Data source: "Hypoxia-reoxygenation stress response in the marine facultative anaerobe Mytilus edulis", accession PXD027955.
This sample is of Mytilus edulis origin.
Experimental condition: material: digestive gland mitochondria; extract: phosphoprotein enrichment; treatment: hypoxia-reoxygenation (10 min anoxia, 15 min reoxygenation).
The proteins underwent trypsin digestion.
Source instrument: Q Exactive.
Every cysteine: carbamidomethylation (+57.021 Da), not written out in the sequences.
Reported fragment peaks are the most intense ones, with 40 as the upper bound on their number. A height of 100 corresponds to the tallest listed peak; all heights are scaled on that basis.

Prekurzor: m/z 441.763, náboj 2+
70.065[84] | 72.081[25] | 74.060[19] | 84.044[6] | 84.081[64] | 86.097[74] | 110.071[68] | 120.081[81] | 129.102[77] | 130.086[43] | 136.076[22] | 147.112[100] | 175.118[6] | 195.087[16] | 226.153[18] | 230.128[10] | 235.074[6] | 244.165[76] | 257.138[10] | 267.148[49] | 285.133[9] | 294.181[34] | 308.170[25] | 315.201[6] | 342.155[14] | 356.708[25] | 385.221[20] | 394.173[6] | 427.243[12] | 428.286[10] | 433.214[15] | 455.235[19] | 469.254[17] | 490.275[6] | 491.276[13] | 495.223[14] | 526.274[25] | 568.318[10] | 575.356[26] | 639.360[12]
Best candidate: LGHFLAPK
Match confidence: 0.99
Mods: none
Monoisotopic mass: 881.5123 Da
Matched intensity: 78%
Backbone bonds with an ion: 7 of 7
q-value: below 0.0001
Protein match: IQGAP1 (MEDL_1903, A0A8S3PRI4)
Taxon: Mytilus edulis
Measured neutral mass: 881.511 Da
Labelled peaks: 147.112: y1; 244.165: y2; 315.201: y3; 428.286: y4; 575.356: y5; 356.708: y6(2+); 385.221: y7(2+); 308.170: b3; 455.235: b4; 568.318: b5; 639.360: b6; 129.102: y1-H2O; 130.086: y1-NH3; 226.153: y2-H2O; 427.243: a4; 195.087: int(GH); 257.138: int(HF-CO); 285.133: int(HF); 342.155: int(GHF); 469.254: int(HFLA); 70.065: P immonium; 84.081: K-NH3 immonium; 86.097: L/I immonium; 110.071: H immonium; 120.081: F immonium